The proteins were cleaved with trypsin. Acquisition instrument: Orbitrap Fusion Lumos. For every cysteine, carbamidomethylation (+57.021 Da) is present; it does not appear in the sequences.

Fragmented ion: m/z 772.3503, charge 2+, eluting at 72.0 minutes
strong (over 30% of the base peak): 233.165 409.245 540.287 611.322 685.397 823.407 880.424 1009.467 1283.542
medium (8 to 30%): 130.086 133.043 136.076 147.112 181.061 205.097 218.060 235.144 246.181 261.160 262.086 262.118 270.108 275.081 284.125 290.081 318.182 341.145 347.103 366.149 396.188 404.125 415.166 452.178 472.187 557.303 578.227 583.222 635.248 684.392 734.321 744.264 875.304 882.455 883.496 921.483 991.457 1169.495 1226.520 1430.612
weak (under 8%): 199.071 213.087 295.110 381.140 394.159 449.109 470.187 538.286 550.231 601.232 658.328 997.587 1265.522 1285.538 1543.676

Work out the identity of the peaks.
147.11 y1 +K, 246.18 y2 +V, 409.25 y3 +Y, 540.29 y4 +M, 611.32 y5 +A, 823.41 y7 +PD, 880.42 y8 +G, 1009.47 y9 +E, 1169.50 y10 +C, 1226.52 y11 +G, 1283.54 y12 +G, 1430.61 y13 +F, 261.16 b2 +IF, 318.18 b3 +G, 130.09 y1-NH3, 991.46 y9-H2O, 1265.52 y12-H2O, 233.17 a2, 205.10 int FG, 213.09 int PD, 218.06 int GC, 262.09 int CE-CO, 262.12 int FGG, 270.11 int GPD, 275.08 int GGC, 284.13 int EGP, 290.08 int CE, 295.11 int MY, 341.15 int GPDA, 347.10 int GCE, 366.15 int AMY, 404.13 int GGCE, 415.17 int PDAM, 578.23 int PDAMY, 133.04 imm C(cam), 136.08 imm Y

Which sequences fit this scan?
IFGGCEGPDAMYVK [99%]